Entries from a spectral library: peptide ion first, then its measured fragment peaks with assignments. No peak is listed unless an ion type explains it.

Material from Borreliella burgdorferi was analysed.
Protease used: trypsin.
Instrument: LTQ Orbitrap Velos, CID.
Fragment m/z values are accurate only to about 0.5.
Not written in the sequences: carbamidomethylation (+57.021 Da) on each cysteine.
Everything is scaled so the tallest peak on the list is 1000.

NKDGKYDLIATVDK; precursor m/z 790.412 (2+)
- 669.60 (86) = y12^2
- 733.67 (122) = y13^2
- 759.57 (150) = y7
- 781.67 (1000) = prec-H2O^2
- 1037.47 (101) = y9
- 1222.62 (129) = y11
- 1223.70 (76) = y11+i
- 1337.66 (163) = y12
- 1338.68 (109) = y12+i
Match confidence: highly likely, 90%

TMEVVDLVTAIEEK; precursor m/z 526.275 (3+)
- 205.12 (54) = a2
- 233.19 (74) = b2
- 345.88 (362) = y6^2
- 394.70 (74) = b7^2
- 395.40 (150) = y7^2
- 405.34 (103) = y3
- 444.19 (718) = b8^2
- 461.37 (49) = b4
- 494.68 (414) = b9^2
- 518.35 (288) = y4
- 519.41 (72) = y4+i
- 560.25 (56) = b5
- 586.99 (227) = b11^2
- 589.32 (282) = y5
- 590.41 (60) = y5+i
- 663.86 (299) = y12-H2O^2
- 672.79 (123) = y12^2
- 675.29 (106) = b6
- 690.40 (1000) = y6
- 691.46 (173) = y6+i
- 788.48 (384) = b7
- 869.43 (56) = b8-H2O
- 887.38 (222) = b8
Match confidence: almost certain, 99%

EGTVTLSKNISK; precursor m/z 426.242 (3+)
- 234.21 (56) = y2
- 338.93 (102) = y6^2
- 364.40 (51) = y10^3
- 369.19 (123) = b4-H2O
- 395.44 (207) = y7^2
- 399.79 (54) = b8-H2O^2
- 408.68 (109) = b8^2
- 420.34 (283) = prec-H2O^3
- 445.91 (1000) = y8^2
- 461.28 (52) = y4
- 495.39 (82) = y9^2
- 513.28 (144) = b10-H2O^2
Match confidence: almost certain, 99%

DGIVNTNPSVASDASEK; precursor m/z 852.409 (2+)
- 286.23 (57) = b3
- 434.32 (61) = y4
- 549.20 (68) = y5
- 582.25 (76) = b6-H2O
- 636.35 (119) = y6
- 696.37 (189) = b7-H2O
- 697.38 (250) = b7-NH3
- 698.37 (53) = b7-NH3+i
- 707.38 (419) = y7
- 708.36 (116) = y7+i
- 710.16 (298) = y14^2
- 714.40 (172) = b7
- 715.40 (43) = b7+i
- 806.43 (79) = y8
- 843.66 (1000) = prec-H2O^2
- 893.47 (61) = y9
- 979.61 (68) = b10-H2O
- 980.50 (107) = b10-NH3
- 990.43 (885) = y10
- 991.47 (311) = y10+i
- 997.44 (114) = b10
- 1104.47 (256) = y11
- 1105.55 (135) = y11+i
- 1205.70 (209) = y12
- 1206.57 (72) = y12+i
- 1302.64 (67) = y13-NH3
- 1319.64 (432) = y13
- 1320.59 (179) = y13+i
- 1418.80 (59) = y14
Match confidence: almost certain, 99%

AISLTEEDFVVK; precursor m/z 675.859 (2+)
- 246.31 (38) = y2
- 254.26 (41) = b3-H2O
- 272.16 (26) = b3
- 345.38 (36) = y3
- 367.33 (57) = b4-H2O
- 385.36 (22) = b4
- 458.30 (28) = a5
- 468.37 (27) = b5-H2O
- 486.30 (66) = b5
- 492.35 (53) = y4
- 574.98 (201) = y10-H2O^2
- 583.87 (228) = y10^2
- 597.37 (42) = b6-H2O
- 598.46 (20) = b6-H2O+i
- 607.36 (73) = y5
- 615.37 (46) = b6
- 616.34 (21) = b6+i
- 640.41 (48) = y11^2
- 667.02 (1000) = prec-H2O^2
- 736.35 (176) = y6
- 737.40 (43) = y6+i
- 744.43 (24) = b7
- 865.48 (303) = y7
- 866.52 (98) = y7+i
- 966.42 (538) = y8
- 967.46 (182) = y8+i
- 988.44 (19) = b9-H2O
- 1006.53 (37) = b9
- 1079.51 (94) = y9
- 1080.54 (32) = y9+i
- 1087.49 (34) = b10-H2O
- 1105.55 (95) = b10
- 1106.52 (39) = b10+i
- 1166.54 (473) = y10
- 1167.60 (202) = y10+i
- 1186.53 (51) = b11-H2O
- 1187.48 (23) = b11-H2O+i
- 1204.62 (114) = b11
- 1205.61 (57) = b11+i
Match confidence: almost certain, 99%